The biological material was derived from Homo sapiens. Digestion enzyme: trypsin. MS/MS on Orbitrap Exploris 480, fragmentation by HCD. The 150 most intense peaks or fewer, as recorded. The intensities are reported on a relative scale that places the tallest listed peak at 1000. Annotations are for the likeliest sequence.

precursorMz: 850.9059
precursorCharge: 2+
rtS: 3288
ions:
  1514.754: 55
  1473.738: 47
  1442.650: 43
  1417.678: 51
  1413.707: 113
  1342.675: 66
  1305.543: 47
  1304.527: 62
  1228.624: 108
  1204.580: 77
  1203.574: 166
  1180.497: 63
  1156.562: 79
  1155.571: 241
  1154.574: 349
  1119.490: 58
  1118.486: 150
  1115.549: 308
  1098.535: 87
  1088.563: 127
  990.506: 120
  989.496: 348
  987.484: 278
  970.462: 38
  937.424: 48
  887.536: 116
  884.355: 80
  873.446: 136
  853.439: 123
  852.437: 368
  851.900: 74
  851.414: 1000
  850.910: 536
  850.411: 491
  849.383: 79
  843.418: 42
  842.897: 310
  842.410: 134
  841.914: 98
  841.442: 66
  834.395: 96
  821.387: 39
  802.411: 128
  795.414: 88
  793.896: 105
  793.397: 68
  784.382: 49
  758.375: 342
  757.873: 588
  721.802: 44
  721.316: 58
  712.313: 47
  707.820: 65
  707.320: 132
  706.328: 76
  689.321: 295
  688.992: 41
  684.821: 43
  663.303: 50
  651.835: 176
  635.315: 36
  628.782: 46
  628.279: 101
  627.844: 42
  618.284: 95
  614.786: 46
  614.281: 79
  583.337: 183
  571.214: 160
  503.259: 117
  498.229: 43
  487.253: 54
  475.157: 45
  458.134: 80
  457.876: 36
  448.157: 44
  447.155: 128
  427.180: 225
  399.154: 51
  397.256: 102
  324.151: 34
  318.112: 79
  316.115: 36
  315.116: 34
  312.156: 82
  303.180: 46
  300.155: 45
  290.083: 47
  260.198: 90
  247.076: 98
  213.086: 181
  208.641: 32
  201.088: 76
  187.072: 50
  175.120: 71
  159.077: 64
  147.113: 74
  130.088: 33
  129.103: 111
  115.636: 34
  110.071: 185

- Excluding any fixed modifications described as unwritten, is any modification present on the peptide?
  None to report.

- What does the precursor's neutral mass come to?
  Mass (neutral) 1699.797 Da, computed as (m/z − 1.00728) × 2.

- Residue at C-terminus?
  Lysine, i.e. K.

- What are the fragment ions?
  147.113: y_1; 260.198: y_2; 397.256: y_3; 583.337: y_4; 795.414: y_6; 989.496: y_8; 1088.563: y_9; 1203.574: y_10; 651.835: y_11²⁺; 1417.678: y_12; 1514.754: y_13; 757.873: y_13²⁺; 793.397: y_14²⁺; 187.072: b_2; 399.154: b_4; 498.229: b_5; 712.313: b_7; 1118.486: b_11; 721.316: b_13²⁺; 129.103: y_1-H2O; 130.088: y_1-NH3; 784.382: y_14-H2O²⁺; 159.077: a_2; 841.914: prec-H2O²⁺; 842.410: prec-NH3²⁺; 850.910: prec²⁺; 312.156: internal-PDV; 427.180: internal-PDVD; 110.071: imm. H; 758.375: y_13²⁺ iso1; 793.896: y_14²⁺ iso1; 851.414: prec²⁺ iso1; 990.506: y_8 iso1; 1119.490: b_11 iso1; 1204.580: y_10 iso1

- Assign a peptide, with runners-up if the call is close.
  DAPDVDVHGPDWHLK
Certainty: 99%

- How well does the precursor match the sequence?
  From the calculated m/z, 850.9050, an error of +1.1 ppm follows.

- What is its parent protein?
  Neuroblast differentiation-associated protein AHNAK (AHNAK, Q09666), residues 734 to 748.

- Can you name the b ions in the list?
  b2, b4, b5, b7, b11 and b13.

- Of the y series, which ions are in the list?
  y1, y2, y3, y4, y6, y8, y9, y10, y11, y12, y13 and y14.